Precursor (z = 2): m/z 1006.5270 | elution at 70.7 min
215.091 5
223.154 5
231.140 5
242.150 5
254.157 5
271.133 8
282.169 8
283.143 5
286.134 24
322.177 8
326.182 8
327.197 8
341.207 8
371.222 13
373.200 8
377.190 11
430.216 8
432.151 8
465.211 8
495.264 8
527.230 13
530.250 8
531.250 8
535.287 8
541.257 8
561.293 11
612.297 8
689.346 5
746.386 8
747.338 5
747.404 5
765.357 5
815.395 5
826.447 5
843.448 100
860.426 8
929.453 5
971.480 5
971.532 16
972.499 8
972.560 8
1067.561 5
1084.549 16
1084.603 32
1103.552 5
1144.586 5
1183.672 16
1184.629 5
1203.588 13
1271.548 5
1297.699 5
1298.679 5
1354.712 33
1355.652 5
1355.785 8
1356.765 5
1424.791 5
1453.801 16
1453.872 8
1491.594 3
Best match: LGDIC(+57.02)VGNVLQPGAGALMAR
Confidence in the match: 90%
Could also be: none
Chemical formula: C85H146N26O26S2
Calculated mass: 2011.0343 Da
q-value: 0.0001
Residues whose order the peaks leave open: L1-C5, L10-Q11, G13-L17, M18-R20
Annotation:
m/z 843.448: y9
m/z 1354.712: y14
m/z 1084.603: y11
m/z 1453.801: y15
m/z 1183.672: y12
m/z 377.190: y3
m/z 746.386: y8
m/z 242.150: int(GAL)
m/z 1067.561: y11-NH3
m/z 1297.699: y13

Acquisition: Sample: Oncorhynchus mykiss. Conditions of this sample: material: posterior intestinal mucosa; treatment: Yersinia ruckeri biotype 1 (CSF007-82) bath exposure; time: 3 days post exposure; extract: FASP tryptic digest. For digestion, trypsin was used. Tandem mass spectra were obtained on TripleTOF 5600.